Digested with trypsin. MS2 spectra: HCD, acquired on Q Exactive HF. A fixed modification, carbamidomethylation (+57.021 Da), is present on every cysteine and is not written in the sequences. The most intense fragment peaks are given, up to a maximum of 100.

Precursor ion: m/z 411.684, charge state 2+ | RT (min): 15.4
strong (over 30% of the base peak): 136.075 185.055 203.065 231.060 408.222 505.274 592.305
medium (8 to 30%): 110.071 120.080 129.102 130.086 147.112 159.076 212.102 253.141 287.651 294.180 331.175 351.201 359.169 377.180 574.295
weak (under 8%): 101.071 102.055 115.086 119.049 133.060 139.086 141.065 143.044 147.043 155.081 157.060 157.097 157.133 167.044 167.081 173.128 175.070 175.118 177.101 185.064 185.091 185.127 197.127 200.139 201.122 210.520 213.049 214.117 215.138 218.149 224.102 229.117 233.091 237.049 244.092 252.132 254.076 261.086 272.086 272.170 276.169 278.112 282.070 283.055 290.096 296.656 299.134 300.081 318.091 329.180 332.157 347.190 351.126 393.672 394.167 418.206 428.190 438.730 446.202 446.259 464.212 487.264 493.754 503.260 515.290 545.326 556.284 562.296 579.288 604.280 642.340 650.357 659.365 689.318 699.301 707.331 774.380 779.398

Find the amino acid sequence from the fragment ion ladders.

The precursor's neutral mass is 821.353 Da, given m/z 411.684 and charge 2+.

y series from the C-terminal end, starting value H2O + H+ (19.018):
y1 147.112: +128.094 = K
y2 294.180: +147.068 = F
y3 351.201: +57.021 = G
y4 408.222: +57.021 = G
y5 505.274: +97.052 = P
y6 592.305: +87.031 = S
y7 707.331: +115.026 = D
Remaining mass between the last y ion and MH+: 115.03 = D

b ions read from the N-terminal end; the starting point is a proton (1.007):
b2 231.060: +230.053 = a gap consistent with D + D
b3 318.091: +87.031 = S

With a calculated mass of 821.356 Da, DDSPGGFK is the matched peptide.

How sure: 99%
Ions assigned:
immonium F	120.08
y1-H2O	129.10
y1-NH3	130.09
y1	147.11
int(PG)	155.08
int(SP-CO)	157.10
int(SP-H2O)	167.08
int(SP)	185.09
a2	203.07
int(PGG)	212.10
b2-H2O	213.05
b2	231.06
y5(2+)	253.14
y2-H2O	276.17
y6-H2O(2+)	287.65
a3	290.10
y2	294.18
y6(2+)	296.66
int(SPGG)	299.13
b3-H2O	300.08
b3	318.09
y3	351.20
int(PGGF)	359.17
y4	408.22
y5	505.27
y6-H2O	574.30
y6	592.31
y7-H2O	689.32
y7	707.33